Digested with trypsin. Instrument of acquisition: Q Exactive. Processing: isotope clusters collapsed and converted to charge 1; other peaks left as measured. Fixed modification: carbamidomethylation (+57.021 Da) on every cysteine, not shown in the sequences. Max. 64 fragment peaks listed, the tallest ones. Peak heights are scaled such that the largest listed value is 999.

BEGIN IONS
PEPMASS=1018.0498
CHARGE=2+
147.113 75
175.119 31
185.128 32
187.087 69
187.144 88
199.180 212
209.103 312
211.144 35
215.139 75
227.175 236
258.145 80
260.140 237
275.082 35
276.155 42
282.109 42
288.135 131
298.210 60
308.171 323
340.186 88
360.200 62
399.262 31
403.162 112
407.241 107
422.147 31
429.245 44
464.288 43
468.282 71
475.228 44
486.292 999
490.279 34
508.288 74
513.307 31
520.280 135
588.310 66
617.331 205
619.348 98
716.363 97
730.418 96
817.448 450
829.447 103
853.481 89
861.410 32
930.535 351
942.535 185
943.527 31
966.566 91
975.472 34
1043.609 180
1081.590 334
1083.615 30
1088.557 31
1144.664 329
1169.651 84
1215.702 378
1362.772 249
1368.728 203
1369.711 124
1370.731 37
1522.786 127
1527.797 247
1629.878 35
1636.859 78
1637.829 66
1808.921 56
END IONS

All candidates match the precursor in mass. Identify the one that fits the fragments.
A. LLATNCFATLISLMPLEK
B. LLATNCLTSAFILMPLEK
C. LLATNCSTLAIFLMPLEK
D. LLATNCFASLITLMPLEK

(A)

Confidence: high
Interpreted peaks: {"147.113": "y1", "185.128": "internal LA", "187.144": "internal TL-CO", "199.180": "a2", "211.144": "internal PL", "215.139": "internal TL", "227.175": "b2", "258.145": "y2-H2O", "275.082": "internal NC", "276.155": "y2", "298.210": "b3", "340.186": "internal PLE", "399.262": "b4", "422.147": "internal NCF", "468.282": "y4-H2O", "486.292": "y4", "513.307": "b5", "617.331": "y5", "730.418": "y6", "817.448": "y7", "930.535": "y8", "1043.609": "y9", "1088.557": "b10-NH3", "1144.664": "y10", "1215.702": "y11", "1362.772": "y12", "1522.786": "y13", "1636.859": "y14", "1808.921": "y16"}